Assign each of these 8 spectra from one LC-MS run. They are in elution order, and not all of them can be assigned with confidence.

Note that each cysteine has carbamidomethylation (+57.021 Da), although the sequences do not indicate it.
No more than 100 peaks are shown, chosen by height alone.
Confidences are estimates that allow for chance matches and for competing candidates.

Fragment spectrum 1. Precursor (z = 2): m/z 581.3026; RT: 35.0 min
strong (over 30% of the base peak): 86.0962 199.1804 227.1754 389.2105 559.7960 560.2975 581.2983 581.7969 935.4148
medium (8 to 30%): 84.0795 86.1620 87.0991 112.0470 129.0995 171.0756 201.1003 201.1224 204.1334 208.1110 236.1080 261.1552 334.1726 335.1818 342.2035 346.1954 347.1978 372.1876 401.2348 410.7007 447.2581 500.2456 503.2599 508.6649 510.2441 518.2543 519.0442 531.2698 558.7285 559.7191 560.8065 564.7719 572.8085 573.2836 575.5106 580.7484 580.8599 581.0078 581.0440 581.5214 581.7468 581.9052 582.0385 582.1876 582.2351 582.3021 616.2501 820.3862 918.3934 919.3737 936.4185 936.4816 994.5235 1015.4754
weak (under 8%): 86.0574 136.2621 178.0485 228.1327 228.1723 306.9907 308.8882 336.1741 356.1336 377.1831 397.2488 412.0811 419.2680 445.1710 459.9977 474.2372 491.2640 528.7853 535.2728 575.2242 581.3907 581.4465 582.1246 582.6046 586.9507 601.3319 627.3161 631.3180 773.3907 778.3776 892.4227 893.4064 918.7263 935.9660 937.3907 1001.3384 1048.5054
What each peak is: 204.1334 y2, 261.1552 y3, 389.2105 y4, 518.2543 y5, 820.3862 y7, 410.7007 y7^2, 935.4148 y8, 1048.5054 y9, 227.1754 b2, 342.2035 b3, 773.3907 b6, 1015.4754 b9, 372.1876 y4-NH3, 500.2456 y5-H2O, 336.1741 y6-H2O^2, 918.3934 y8-NH3, 627.3161 b5-NH3, 199.1804 a2, 581.2983 precursor^2, 84.0795 immonium K-NH3, 86.0962 immonium L/I, 936.4185 y8 isotope
Call: LLDMK[Carbamyl]EQGGK 90%
Mods: carbamylation on K5
Theoretical neutral mass: 1160.5860 Da
Backbone bonds with an ion: 8 of 9

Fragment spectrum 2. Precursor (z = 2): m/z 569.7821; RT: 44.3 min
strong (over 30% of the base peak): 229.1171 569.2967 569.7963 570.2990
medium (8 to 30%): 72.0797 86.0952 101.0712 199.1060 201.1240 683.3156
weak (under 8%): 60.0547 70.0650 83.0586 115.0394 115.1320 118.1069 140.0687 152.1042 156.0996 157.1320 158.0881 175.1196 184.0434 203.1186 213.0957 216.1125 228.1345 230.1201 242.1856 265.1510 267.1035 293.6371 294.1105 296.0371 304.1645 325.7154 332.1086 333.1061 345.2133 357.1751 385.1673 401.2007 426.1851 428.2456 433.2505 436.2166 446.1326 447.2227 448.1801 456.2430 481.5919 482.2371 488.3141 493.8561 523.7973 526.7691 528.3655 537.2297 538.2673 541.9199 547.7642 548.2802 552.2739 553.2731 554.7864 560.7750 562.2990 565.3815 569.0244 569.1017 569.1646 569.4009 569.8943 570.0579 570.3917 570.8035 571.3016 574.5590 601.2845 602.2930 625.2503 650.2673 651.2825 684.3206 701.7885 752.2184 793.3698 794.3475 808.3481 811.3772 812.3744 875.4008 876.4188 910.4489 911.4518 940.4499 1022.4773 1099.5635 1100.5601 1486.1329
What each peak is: 213.0957 y2, 293.6371 y5^2, 683.3156 y6, 811.3772 y7, 910.4489 y8, 229.1171 b2, 456.2430 b4, 793.3698 y7-H2O, 794.3475 y7-NH3, 1022.4773 y9-NH3, 201.1240 a2, 428.2456 a4, 560.7750 precursor-H2O^2, 357.1751 internal EVQ, 70.0650 immonium P, 72.0797 immonium V, 86.0952 immonium L/I, 101.0712 immonium Q, 230.1201 b2 isotope, 684.3206 y6 isotope, 812.3744 y7 isotope, 911.4518 y8 isotope
Call: VEVQPEMIGH 99%
Mods: none
Theoretical neutral mass: 1137.5488 Da
Backbone bonds with an ion: 5 of 9
Specificity: one end was not made by the enzyme

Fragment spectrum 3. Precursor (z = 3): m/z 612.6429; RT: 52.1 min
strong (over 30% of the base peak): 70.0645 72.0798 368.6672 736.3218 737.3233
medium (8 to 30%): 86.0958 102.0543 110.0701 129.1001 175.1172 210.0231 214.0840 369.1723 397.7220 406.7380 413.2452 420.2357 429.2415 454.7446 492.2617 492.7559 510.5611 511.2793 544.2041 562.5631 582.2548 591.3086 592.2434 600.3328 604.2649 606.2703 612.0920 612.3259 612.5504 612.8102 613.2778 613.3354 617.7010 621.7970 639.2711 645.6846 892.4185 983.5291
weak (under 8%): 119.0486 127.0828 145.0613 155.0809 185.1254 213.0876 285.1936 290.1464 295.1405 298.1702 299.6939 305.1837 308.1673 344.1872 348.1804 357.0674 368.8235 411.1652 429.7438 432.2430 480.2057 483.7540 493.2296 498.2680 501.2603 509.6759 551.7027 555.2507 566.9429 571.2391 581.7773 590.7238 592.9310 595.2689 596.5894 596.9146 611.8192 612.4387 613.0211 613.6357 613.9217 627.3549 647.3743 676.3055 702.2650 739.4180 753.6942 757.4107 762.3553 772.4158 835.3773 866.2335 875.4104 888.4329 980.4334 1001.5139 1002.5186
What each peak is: 175.1172 y1, 290.1464 y2, 582.2548 y4, 639.2711 y5, 736.3218 y6, 368.6672 y6^2, 835.3773 y7, 892.4185 y8, 285.1936 b2, 413.2452 b3, 429.2415 b7^2, 1001.5139 b9, 501.2603 b9^2, 305.1837 b5-H2O^2, 420.2357 b7-H2O^2, 983.5291 b9-H2O, 492.2617 b9-H2O^2, 492.7559 b9-NH3^2, 145.0613 internal SG, 155.0809 internal PG, 70.0645 immonium P, 72.0798 immonium V, 86.0958 immonium L/I, 102.0543 immonium E, 369.1723 y6^2 isotope, 429.7438 b7^2 isotope, 737.3233 y6 isotope
Call: LK[Carbamyl]QLTETSGVPGYEDR 55%; or [Carbamyl]-LKQLTETSGVPGYEDR 35%
Same sequence; the site is what is uncertain.

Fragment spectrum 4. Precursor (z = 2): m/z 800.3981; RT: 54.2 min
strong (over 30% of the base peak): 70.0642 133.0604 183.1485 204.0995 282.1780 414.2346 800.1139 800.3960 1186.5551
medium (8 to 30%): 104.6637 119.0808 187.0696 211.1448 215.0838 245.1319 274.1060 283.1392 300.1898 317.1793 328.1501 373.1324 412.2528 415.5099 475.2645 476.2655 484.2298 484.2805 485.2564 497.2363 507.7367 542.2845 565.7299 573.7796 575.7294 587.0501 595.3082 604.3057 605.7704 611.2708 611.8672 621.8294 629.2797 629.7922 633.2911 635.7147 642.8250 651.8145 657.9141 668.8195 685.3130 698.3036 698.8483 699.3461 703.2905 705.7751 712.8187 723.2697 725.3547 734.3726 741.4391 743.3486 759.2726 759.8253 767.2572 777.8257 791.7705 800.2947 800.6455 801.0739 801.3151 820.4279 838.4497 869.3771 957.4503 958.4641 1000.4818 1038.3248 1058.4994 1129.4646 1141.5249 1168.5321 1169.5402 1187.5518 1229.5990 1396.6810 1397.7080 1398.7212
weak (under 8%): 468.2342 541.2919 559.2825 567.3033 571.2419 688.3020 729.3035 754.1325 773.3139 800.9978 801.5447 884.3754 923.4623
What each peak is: 133.0604 y1, 204.0995 y2, 317.1793 y3, 414.2346 y4, 542.2845 y5, 1229.5990 y12, 484.2805 b5, 541.2919 b6, 957.4503 b10, 1058.4994 b11, 1186.5551 b12, 1396.6810 b14, 187.0696 y2-NH3, 1168.5321 b12-H2O, 800.3960 precursor^2, 282.1780 internal PIA, 70.0642 immonium P, 1169.5402 b12-H2O isotope, 1187.5518 b12 isotope
Call: ALGEIGSEEATQPIAN 99%
Mods: none
Theoretical neutral mass: 1598.7788 Da
Backbone bonds with an ion: 9 of 15
Specificity: one end was not made by the enzyme

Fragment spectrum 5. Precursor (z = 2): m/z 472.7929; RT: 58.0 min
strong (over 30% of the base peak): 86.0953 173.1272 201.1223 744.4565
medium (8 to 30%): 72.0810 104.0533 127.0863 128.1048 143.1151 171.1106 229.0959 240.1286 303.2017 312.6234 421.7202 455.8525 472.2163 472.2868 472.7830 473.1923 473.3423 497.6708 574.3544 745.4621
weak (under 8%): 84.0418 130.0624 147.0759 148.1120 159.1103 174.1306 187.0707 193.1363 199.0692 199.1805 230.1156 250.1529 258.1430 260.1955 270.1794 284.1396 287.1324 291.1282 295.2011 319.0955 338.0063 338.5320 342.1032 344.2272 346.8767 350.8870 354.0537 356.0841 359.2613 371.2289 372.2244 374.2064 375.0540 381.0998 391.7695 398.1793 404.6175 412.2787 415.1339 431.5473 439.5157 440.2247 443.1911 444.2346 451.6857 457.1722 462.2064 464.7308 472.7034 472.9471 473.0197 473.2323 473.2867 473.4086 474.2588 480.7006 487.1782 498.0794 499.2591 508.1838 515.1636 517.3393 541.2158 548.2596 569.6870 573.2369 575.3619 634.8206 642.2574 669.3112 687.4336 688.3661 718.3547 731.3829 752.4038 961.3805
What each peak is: 303.2017 y3, 517.3393 y5, 574.3544 y6, 687.4336 y7, 344.2272 y7^2, 744.4565 y8, 201.1223 b2, 258.1430 b3, 371.2289 b4, 173.1272 a2, 171.1106 internal LG, 270.1794 internal IGV, 72.0810 immonium V, 86.0953 immonium L/I, 174.1306 a2 isotope, 575.3619 y6 isotope, 745.4621 y8 isotope
Call: SLGIGTIGVK 95%
Mods: none
Theoretical neutral mass: 943.5702 Da
Backbone bonds with an ion: 5 of 9
Specificity: one end was not made by the enzyme

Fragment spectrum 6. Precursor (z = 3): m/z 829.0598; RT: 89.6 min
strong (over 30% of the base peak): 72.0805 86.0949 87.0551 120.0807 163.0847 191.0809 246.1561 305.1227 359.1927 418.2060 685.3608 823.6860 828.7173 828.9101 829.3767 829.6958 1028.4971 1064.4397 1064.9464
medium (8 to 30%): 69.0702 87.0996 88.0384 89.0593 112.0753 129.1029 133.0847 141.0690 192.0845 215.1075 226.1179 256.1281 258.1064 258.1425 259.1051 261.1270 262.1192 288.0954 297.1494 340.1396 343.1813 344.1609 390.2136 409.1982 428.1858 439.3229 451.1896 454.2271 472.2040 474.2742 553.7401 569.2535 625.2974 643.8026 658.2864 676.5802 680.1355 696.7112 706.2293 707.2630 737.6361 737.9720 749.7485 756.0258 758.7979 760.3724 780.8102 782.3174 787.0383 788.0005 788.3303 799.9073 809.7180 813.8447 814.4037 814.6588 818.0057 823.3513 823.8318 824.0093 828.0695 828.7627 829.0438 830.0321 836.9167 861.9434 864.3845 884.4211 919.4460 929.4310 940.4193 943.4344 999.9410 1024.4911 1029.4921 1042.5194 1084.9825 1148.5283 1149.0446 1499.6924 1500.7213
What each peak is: 246.1561 y2, 685.3608 y6, 343.1813 y6^2, 814.4037 y7, 929.4310 y8, 1028.4971 y9, 1499.6924 y13, 919.4460 y16^2, 191.0809 b1, 305.1227 b2, 418.2060 b3, 288.0954 b2-NH3, 163.0847 a1, 390.2136 a3, 454.2271 internal DPQI, 472.2040 internal DVQE, 72.0805 immonium V, 86.0949 immonium L/I, 87.0551 immonium N, 88.0384 immonium D, 120.0807 immonium F, 192.0845 b1 isotope, 1029.4921 y9 isotope
Call: [Carbamyl]-FNLDDPQIDVQEVDEPDLNAR 90%
Mods: carbamylation on the N-terminus
Theoretical neutral mass: 2484.1405 Da
Backbone bonds with an ion: 10 of 20

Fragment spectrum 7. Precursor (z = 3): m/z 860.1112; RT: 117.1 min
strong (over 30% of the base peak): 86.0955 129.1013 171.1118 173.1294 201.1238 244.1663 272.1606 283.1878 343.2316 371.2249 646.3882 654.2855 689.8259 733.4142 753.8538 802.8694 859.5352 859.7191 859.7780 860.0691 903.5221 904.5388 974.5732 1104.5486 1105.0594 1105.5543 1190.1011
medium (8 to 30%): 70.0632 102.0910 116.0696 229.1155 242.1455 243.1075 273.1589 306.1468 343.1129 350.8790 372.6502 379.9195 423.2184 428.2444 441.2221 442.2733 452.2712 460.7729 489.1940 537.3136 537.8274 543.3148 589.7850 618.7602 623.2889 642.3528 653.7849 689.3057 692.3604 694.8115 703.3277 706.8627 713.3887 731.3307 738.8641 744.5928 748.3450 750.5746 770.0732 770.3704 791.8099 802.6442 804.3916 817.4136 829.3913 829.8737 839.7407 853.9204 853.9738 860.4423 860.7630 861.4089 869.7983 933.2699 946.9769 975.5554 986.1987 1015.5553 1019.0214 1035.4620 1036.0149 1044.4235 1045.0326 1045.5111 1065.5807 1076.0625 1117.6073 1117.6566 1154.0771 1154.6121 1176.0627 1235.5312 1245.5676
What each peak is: 244.1663 y2, 343.2316 y3, 646.3882 y6, 733.4142 y7, 903.5221 y9, 452.2712 y9^2, 974.5732 y10, 537.3136 y11^2, 1076.0625 y21^2, 1104.5486 y22^2, 1154.0771 y23^2, 201.1238 b2, 272.1606 b3, 371.2249 b4, 428.2444 b5, 1035.4620 b11, 129.1013 y1-H2O, 1245.5676 b13-H2O, 173.1294 a2, 243.1075 internal GAN, 70.0632 immonium P, 86.0955 immonium L/I, 1105.0594 y22^2 isotope, 1105.5543 y22^2 2nd isotope
Call: TVAVGDGANDLPMLEVAGLSVGFVPK with a sodium ion in place of a proton (+21.982 Da); the site is not settled 40%

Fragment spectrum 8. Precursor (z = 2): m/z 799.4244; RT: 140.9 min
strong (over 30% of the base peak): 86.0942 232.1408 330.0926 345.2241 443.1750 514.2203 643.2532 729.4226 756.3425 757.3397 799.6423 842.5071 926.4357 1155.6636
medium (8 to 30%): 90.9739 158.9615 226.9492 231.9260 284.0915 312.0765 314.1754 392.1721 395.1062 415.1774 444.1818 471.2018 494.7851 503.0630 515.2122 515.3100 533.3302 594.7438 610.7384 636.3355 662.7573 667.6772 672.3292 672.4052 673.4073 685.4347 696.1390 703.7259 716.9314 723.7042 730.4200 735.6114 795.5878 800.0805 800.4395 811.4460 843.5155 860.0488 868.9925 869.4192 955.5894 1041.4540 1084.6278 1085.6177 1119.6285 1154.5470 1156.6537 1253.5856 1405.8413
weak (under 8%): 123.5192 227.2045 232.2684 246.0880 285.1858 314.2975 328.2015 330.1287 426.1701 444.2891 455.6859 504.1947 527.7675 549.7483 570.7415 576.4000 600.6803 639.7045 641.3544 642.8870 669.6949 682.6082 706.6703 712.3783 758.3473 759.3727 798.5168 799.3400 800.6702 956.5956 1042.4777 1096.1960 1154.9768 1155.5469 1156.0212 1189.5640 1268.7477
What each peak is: 232.1408 y2, 345.2241 y3, 444.2891 y4, 672.4052 y6, 729.4226 y7, 842.5071 y8, 955.5894 y9, 1084.6278 y10, 1155.6636 y11, 1268.7477 y12, 330.0926 b3, 443.1750 b4, 514.2203 b5, 643.2532 b6, 756.3425 b7, 869.4192 b8, 926.4357 b9, 1041.4540 b10, 1154.5470 b11, 328.2015 y3-NH3, 312.0765 b3-H2O, 415.1774 a4, 86.0942 immonium L/I, 444.1818 b4 isotope, 730.4200 y7 isotope, 843.5155 y8 isotope, 956.5956 y9 isotope, 1155.5469 b11 isotope
Call: [Formyl]-GDELAELLGDLVIGR 90%
Mods: formylation on the N-terminus
Theoretical neutral mass: 1596.8359 Da
Backbone bonds with an ion: 11 of 14

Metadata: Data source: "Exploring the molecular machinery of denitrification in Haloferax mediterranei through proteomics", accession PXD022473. Biological source: Haloferax mediterranei ATCC 33500. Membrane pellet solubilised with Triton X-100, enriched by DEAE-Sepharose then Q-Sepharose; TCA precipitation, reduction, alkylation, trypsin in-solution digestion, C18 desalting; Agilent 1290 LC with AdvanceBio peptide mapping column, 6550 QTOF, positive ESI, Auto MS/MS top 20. Experimental condition: strain: R-4 (ATCC 33500); material: membrane fraction (detergent micelles); genotype: wild type; treatment: anaerobic with 50 mM nitrate (denitrifying); time: 6 days anaerobic incubation; medium: 20% salt water with 0.5% yeast extract; extract: Triton X-100 solubilised membrane proteins; method: reversed-phase peptide LC, positive ESI QTOF, Auto MS/MS. Cleavage enzyme: trypsin. The fragments were produced by CID.